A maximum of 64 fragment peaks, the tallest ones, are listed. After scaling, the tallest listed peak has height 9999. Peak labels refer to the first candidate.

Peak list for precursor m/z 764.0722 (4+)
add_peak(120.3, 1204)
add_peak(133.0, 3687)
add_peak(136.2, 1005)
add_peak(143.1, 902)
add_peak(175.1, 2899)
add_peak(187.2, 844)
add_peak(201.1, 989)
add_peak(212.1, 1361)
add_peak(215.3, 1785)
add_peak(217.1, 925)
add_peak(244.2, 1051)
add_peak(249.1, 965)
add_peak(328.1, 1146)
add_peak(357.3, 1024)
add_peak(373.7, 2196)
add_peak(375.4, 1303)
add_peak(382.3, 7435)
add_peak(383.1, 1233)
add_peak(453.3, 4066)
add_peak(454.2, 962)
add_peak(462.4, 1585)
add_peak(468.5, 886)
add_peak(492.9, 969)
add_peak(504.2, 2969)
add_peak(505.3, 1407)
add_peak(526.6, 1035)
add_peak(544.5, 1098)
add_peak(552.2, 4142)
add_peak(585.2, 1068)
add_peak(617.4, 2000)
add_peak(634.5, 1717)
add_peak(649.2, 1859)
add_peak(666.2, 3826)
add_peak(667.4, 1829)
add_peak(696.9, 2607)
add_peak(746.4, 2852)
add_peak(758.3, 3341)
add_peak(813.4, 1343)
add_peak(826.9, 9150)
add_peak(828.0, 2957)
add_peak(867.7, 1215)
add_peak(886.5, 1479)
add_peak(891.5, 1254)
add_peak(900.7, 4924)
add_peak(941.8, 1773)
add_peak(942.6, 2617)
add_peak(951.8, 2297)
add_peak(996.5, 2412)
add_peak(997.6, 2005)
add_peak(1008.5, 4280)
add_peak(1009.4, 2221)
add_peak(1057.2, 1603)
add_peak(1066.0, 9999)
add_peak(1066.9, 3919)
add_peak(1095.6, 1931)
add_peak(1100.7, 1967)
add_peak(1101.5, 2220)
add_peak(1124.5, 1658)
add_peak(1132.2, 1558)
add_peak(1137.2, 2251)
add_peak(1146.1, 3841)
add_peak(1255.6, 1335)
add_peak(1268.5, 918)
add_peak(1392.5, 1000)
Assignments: {"y1 +R": 175.1, "y3 +YD": 453.3, "y4 +V": 552.2, "y5 +N": 666.2, "y6^2+ +P": 382.3, "b9": 1124.5, "b11 +HM": 1392.5, "b11^2+": 696.9, "b13^2+ +ME": 826.9, "b14^2+ +F": 900.7, "b15^3+ +T": 634.5, "b16^2+ +D": 1008.5, "b17^2+ +D": 1066.0, "b18^2+ +C(+57.02)": 1146.1, "y5-NH3": 649.2, "b7-H2O": 886.5, "b14-H2O^2+": 891.5, "a2": 249.1, "imm. Y": 136.2, "y3 isotope": 454.2, "y5 isotope": 667.4}
Proposed peptide: IYNRPEMYGHMMEFTDDC(+57.02)PNVYDR
Conf.: 0.99
PTMs: carbamidomethylation on C18; Monoisotopic mass: 3052.2612 Da; Share of listed intensity explained: 48%; Backbone bonds with an ion: 12 of 23; Source protein: Crystallin, gamma MX,-like 2 (crygmxl2, Q4VBU2); Precursor neutral mass: 3052.260 Da

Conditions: The sample was obtained from Danio rerio. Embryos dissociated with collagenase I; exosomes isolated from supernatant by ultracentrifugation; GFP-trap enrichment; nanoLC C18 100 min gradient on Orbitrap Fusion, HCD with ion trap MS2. Experimental condition: material: extracellular vesicles. Protease: trypsin. Tandem mass spectra were obtained on LTQ Orbitrap by means of HCD fragmentation. Fragment masses are of low resolution, good to about 0.5 m/z.